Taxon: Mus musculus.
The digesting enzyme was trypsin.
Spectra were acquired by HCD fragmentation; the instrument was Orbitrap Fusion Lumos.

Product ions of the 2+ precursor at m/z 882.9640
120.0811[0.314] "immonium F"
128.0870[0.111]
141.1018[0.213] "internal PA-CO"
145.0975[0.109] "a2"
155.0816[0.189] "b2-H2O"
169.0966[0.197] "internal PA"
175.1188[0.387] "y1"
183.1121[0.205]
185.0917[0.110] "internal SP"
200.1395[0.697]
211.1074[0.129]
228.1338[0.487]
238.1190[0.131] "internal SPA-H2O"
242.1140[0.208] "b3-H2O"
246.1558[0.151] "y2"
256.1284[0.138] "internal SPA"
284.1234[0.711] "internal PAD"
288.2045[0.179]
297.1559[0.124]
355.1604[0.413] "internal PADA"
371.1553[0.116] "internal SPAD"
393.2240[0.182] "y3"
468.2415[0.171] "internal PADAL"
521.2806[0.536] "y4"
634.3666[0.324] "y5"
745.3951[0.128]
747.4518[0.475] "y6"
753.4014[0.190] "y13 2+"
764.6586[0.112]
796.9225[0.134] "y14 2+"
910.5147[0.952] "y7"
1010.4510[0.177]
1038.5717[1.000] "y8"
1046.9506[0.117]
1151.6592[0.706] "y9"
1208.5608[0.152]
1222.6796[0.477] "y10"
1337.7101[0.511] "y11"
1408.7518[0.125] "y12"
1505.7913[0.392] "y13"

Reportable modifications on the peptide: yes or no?
No, none to report.

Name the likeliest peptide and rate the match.
ATSPADALQYLLQFAR, probability 0.99

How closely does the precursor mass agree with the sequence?
Calculated m/z 882.9676 implies an error of -4.1 ppm.

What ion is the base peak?
Identity of m/z 1038.5717: y8 - the last 8 residues (QYLLQFAR), charge 1+.

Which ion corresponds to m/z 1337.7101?
The ion observed at m/z 1337.7101 is y11. It represents the last 11 residues (DALQYLLQFAR), charge 1+.